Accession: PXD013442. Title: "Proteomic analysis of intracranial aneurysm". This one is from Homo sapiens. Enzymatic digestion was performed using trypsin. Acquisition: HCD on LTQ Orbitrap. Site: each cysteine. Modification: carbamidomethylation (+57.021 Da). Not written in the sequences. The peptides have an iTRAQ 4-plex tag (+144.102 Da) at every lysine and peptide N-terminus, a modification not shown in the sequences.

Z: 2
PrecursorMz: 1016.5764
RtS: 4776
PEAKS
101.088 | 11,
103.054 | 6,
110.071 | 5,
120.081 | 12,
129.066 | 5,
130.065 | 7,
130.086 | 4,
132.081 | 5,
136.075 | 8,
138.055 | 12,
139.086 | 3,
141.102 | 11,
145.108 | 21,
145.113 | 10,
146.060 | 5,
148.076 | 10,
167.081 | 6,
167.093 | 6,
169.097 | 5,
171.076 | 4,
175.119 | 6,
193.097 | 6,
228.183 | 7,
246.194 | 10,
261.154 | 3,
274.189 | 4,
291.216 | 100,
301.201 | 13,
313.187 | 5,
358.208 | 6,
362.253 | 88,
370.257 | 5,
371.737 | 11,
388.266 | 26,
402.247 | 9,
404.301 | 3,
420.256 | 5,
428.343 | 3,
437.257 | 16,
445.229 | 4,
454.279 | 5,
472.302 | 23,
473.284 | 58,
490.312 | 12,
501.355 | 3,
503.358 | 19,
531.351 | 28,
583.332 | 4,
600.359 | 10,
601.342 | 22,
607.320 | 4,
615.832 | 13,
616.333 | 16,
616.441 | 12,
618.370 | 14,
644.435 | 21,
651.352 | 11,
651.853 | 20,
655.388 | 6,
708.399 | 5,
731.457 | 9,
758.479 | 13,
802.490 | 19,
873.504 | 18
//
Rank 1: NKLNDLEDALQQAK (almost certain)
Modifications: only the fixed ones; Formula: C79[13C]9H150N23[15N]3O28; Theoretical neutral mass: 2031.1326 Da; Bond coverage: 10 of 13; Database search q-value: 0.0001; Protein match: Keratin, type II cytoskeletal 1 (KRT1, P04264); Position in protein: 442-455; Organism: Homo sapiens; Stretches of unproven order: N1-K2, L6-D8
Matched peaks: 145.108 [intact tag], 274.189 [y1-NH3], 291.216 [y1], 313.187 [ALQ internal], 362.253 [y2], 472.302 [y3-H2O], 473.284 [y3-NH3], 490.312 [y3], 503.358 [a2], 531.351 [b2], 600.359 [y4-H2O], 601.342 [y4-NH3], 607.320 [b8-NH3++], 615.832 [b8++], 616.333 [b8++ M+1], 616.441 [a3], 618.370 [y4], 644.435 [b3], 651.352 [b9++], 731.457 [y5], 758.479 [b4], 802.490 [y6], 873.504 [b5]